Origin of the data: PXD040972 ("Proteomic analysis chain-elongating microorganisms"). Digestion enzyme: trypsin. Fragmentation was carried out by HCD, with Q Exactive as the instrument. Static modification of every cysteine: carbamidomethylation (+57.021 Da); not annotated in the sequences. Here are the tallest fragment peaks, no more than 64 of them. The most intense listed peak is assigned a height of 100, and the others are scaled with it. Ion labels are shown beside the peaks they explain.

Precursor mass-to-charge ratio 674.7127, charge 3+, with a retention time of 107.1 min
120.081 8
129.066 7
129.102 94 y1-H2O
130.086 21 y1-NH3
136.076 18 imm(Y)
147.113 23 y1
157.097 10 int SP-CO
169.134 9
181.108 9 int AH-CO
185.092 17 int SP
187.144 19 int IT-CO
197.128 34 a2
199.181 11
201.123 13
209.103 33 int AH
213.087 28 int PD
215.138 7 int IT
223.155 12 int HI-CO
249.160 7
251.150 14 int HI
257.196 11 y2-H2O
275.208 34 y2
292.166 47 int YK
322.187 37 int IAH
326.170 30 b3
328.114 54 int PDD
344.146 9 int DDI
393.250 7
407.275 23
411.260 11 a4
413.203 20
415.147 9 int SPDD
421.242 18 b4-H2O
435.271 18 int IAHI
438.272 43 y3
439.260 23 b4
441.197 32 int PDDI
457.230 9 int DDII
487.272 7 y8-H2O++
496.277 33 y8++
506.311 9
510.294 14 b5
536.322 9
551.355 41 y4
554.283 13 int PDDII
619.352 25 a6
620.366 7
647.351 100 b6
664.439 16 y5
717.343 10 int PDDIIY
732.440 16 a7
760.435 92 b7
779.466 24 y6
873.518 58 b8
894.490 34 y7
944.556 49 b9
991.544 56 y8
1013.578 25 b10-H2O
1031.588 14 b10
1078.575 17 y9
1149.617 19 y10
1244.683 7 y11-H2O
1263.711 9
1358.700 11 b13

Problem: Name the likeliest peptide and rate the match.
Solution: {"(pyro)-QITIAHIIASPDDIIYKK": "99%"}

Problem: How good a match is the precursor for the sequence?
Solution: Since the calculated m/z is 674.7139, the error works out to -1.7 ppm.